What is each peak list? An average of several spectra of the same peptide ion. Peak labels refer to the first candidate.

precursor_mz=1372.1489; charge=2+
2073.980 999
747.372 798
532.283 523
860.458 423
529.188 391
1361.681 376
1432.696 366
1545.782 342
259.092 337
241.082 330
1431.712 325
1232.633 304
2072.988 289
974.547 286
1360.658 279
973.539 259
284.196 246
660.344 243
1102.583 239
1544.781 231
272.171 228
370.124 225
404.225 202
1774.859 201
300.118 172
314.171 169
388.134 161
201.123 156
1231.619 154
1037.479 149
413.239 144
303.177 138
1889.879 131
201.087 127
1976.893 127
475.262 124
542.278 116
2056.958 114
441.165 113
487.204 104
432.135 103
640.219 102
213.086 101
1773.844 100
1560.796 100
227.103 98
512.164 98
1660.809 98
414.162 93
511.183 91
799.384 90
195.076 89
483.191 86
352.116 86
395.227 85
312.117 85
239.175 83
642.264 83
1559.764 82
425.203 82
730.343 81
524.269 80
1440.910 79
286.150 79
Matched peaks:
m/z 303.177: y(2) +QR
m/z 404.225: y(3) +T
m/z 475.262: y(4) +A
m/z 532.283: y(5) +G
m/z 660.344: y(6) +Q
m/z 747.372: y(7) +S
m/z 860.458: y(8) +L
m/z 973.539: y(9) +L
m/z 1102.583: y(10) +E
m/z 1231.619: y(11) +E
m/z 1360.658: y(12) +E
m/z 1431.712: y(13) +A
m/z 1544.781: y(14) +L
m/z 1774.859: y(16) +N[Deamidated]D
m/z 1889.879: y(17) +D
m/z 1976.893: y(18) +S
m/z 2073.980: y(19) +P
m/z 1037.479: y(19)^2+
m/z 284.196: b(3) +ALV
m/z 413.239: b(4) +E
m/z 286.150: y(2)-NH3
m/z 730.343: y(7)-NH3
m/z 395.227: b(4)-H2O
m/z 524.269: b(5)-NH3
m/z 201.087: int AE
m/z 201.123: int LS
m/z 227.103: int EP
m/z 241.082: int EE-H2O
m/z 259.092: int EE
m/z 300.118: int PSD
m/z 314.171: int LAE
m/z 370.124: int EEE-H2O
m/z 388.134: int EEE
m/z 974.547: y(9) M+1
m/z 1361.681: y(12) M+1
m/z 1432.696: y(13) M+1
m/z 1545.782: y(14) M+1
Match: ALVEQEPSDN[Deamidated]DLAEEELLSQGATQR
ID confidence: firm
Modified residues: deamidation on N10; Matched intensity: 74%; Cleavages seen: 19 of 24; From protein: RNA polymerase sigma factor RpoS (rpoS, P13445); Location: 29-53; Taxon: Escherichia coli; Order not fixed by the main ion series: A1-V3, Q5-E6, N10-D11, Q24-R25

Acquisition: Source organism: Escherichia coli. Fragmentation: HCD.